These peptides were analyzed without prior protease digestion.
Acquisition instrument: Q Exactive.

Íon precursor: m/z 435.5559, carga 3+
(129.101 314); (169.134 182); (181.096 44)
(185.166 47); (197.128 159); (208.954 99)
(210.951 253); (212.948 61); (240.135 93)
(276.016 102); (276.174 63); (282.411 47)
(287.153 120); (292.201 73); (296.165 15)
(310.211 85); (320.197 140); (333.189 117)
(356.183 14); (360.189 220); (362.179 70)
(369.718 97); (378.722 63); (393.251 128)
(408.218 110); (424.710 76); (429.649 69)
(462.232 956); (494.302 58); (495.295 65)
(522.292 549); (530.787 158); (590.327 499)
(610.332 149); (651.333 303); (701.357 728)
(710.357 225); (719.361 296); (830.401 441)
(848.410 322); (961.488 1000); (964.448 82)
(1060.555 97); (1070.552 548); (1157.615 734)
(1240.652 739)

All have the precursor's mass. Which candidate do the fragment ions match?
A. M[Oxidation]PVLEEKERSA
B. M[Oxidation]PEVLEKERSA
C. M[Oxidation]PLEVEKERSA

Answer: A

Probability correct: 0.99
Peak identities: 169.134 [int. PV-CO], 181.096 [b2-CH4SO], 197.128 [int. PV], 287.153 [y5-NH3^2], 310.211 [int. PVL], 333.189 [y3], 360.189 [y6^2], 393.251 [b4-CH4SO], 424.710 [y7^2], 462.232 [y4], 522.292 [b5-CH4SO], 530.787 [y9^2], 590.327 [y5], 651.333 [b6-CH4SO], 701.357 [y6-H2O], 830.401 [y7-H2O], 848.410 [y7], 961.488 [y8], 1060.555 [y9], 1157.615 [y10]